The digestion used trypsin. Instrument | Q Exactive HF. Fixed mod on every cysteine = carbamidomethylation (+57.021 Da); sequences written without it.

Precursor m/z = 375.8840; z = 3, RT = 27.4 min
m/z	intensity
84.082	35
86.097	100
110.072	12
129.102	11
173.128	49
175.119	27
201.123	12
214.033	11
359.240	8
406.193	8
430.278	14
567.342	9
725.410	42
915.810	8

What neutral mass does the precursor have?
That works out to 1124.630 Da: (m/z − 1.00728) × 3.

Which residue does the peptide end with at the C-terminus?
R = arginine.

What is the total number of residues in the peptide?
11 residues.

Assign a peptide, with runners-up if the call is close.
LSTVSAHAALR (prob. 99%)

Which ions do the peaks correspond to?
86.097 L/I immonium; 110.072 H immonium; 173.128 a2; 175.119 y1; 201.123 b2; 359.240 y3; 430.278 y4; 567.342 y5; 725.410 y7

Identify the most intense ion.
The peak at m/z 86.097 is the ion L/I immonium, which here means the immonium ion of leucine or isoleucine.

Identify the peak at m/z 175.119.
What appears at m/z 175.119 is y1, namely the last residue (R), charge 1+.

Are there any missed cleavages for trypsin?
No.